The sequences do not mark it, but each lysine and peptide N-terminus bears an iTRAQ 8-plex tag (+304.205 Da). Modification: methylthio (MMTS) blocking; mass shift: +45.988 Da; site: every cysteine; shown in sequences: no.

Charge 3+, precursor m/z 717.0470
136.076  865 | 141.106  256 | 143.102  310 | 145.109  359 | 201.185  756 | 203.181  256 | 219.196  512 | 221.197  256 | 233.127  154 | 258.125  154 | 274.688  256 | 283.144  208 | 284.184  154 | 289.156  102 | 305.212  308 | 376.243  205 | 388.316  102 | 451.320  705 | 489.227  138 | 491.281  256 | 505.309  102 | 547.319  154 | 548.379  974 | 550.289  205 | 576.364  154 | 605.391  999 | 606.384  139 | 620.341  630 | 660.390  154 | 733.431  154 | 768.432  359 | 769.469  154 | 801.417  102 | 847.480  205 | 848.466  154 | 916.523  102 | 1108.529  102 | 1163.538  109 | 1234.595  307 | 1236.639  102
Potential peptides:
1. WELNSGDGAFYGPK (90%)
PTMs: only the fixed ones
Monoisotopic mass: 2148.1101 Da
Error: +4.2 ppm
Backbone bonds with an ion: 6 of 13
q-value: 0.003
From protein: Threonine--tRNA ligase 1, cytoplasmic (TARS1, P26639)
Position in protein: 530-543
Order not fixed by the main ion series: W1-E2, N4-A9, F10-Y11
Marked peaks: y1 = 451.320; y2 = 548.379; y2^2 = 274.688; y3 = 605.391; b2 = 620.341; b3 = 733.431; b9 = 1234.595; immonium Y = 136.076; tag ion = 305.212

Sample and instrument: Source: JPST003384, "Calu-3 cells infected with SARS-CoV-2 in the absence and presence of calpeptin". Sample origin: Homo sapiens. Digestion was done with trypsin. Which instrument? TripleTOF 5600.